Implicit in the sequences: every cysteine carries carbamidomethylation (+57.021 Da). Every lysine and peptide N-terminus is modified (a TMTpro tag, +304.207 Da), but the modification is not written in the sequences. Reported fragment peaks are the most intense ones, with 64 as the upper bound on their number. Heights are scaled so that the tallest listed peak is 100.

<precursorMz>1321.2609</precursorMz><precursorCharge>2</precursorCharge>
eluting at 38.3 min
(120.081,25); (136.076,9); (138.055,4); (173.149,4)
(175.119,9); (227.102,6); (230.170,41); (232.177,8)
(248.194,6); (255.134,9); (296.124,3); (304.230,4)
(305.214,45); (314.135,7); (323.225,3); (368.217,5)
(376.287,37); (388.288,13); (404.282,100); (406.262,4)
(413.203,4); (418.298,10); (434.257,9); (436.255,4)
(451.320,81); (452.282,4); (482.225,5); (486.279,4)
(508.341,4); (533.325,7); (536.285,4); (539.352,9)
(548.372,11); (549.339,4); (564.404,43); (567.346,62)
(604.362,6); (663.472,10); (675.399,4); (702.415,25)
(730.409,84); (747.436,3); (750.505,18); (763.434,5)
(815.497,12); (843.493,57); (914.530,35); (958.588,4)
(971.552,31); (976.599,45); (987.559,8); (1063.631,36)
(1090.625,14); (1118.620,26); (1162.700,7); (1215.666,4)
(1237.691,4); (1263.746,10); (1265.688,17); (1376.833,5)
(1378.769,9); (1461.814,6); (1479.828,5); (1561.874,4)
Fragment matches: 404.282 (b1), 730.409 (b3), 451.320 (y1), 567.346 (b2), 843.493 (b4), 976.599 (y6), 305.214 (whole tag), 564.404 (y2), 376.287 (a1), 1063.631 (y7), 914.530 (b5), 971.552 (b6), 1118.620 (b7), 120.081 (imm. F), 702.415 (a3), 750.505 (y4), 1265.688 (b8), 1090.625 (a7), 815.497 (a4), 1263.746 (y9), 663.472 (y3), 136.076 (imm. Y), 1378.769 (b9), 539.352 (a2), 1162.700 (y8), 314.135 (int SPE), 227.102 (int PE), 1461.814 (b10-H2O), 1376.833 (y10), 1479.828 (b10), 413.203 (int VSPE), 958.588 (y6-H2O), 1237.691 (a8), 549.339 (b2-H2O), 296.124 (int SPE-H2O)
Potential peptides:
1) VYYIAGFFLTVSPESVLK (99%)
Modifications: only the fixed ones; Molecular formula: C116[13C]14H199N21[15N]4O32; Theoretical neutral mass: 2640.5064 Da; Precursor error: +0.3 ppm; Share of listed intensity explained: 81%; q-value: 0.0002; Organism: Mus musculus; Neutral mass: 2640.507 Da; Order not shown by the fragments: P13-E14

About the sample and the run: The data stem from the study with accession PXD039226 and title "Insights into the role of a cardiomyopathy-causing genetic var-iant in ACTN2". Species sampled: Mus musculus. The study asks how the cardiomyopathy-causing Actn2 p.Met228Thr missense variant affects the developing heart, using homozygous mouse embryos, which die before birth. Ventricles from wild-type and homozygous E15.5 embryos (6 per group) were compared by TMT-labelled quantitative proteomics, multiplexed in a single run. Experimental condition: strain: C57BL/6J; material: embryonic heart ventricle; time: embryonic day 15.5; multiplexed genotypes: wild type and homozygous Actn2 p.Met228Thr (6 each). The digestion used trypsin. Source instrument: Q Exactive HF.